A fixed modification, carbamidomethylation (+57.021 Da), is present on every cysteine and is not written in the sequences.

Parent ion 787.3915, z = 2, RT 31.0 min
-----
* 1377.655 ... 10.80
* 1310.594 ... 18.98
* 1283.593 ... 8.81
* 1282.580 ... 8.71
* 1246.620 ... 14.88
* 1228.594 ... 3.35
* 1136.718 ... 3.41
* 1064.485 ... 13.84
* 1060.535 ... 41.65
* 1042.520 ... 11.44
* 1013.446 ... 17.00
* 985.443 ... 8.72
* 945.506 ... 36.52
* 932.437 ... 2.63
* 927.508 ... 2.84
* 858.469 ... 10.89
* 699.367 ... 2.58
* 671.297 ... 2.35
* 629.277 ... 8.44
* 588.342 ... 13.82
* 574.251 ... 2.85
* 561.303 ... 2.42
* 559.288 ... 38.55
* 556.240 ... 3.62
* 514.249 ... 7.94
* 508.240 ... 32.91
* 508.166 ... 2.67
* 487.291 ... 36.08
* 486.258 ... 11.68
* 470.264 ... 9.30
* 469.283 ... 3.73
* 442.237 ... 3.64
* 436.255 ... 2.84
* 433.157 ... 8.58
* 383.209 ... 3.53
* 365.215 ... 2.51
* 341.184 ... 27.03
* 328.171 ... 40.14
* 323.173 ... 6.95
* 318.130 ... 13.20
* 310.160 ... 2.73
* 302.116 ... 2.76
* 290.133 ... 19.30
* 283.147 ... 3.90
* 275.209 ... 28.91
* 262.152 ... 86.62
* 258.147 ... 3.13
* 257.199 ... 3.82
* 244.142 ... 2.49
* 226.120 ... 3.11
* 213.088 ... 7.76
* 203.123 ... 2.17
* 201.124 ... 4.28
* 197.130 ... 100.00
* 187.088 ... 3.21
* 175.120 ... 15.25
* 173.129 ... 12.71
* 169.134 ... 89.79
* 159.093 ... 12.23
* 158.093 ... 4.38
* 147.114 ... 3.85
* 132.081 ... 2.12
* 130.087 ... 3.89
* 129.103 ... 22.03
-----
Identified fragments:
147.114 → y1
275.209 → y2
487.291 → y4
588.342 → y5
858.469 → y8
945.506 → y9
1060.535 → y10
1246.620 → y11
1377.655 → y12
197.130 → b2
328.171 → b3
514.249 → b4
629.277 → b5
129.103 → y1-H2O
130.087 → y1-NH3
257.199 → y2-H2O
469.283 → y4-H2O
470.264 → y4-NH3
699.367 → y6-NH3
1042.520 → y10-H2O
1228.594 → y11-H2O
310.160 → b3-H2O
169.134 → a2
486.258 → a4
213.088 → int PD
290.133 → int MW-CO
302.116 → int WN(deam)
318.130 → int MW
341.184 → int PDK
433.157 → int MWN(deam)
159.093 → W immonium
Plausible peptides: {"PVMWN(deam)SAAQTPDKK": "very strong"}
Molecular formula: C69H108N18O22S; Calculated monoisotopic mass: 1572.7606 Da; Error: +5.0 ppm; Backbone bonds with an ion: 9 of 13; Organism: Homo sapiens; Neutral mass: 1572.768 Da; Stretches of unproven order: P1-V2, A7-Q9, P11-D12

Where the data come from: The sample material stems from Homo sapiens. Peptides were produced with trypsin as the protease. Dissociation method: HCD.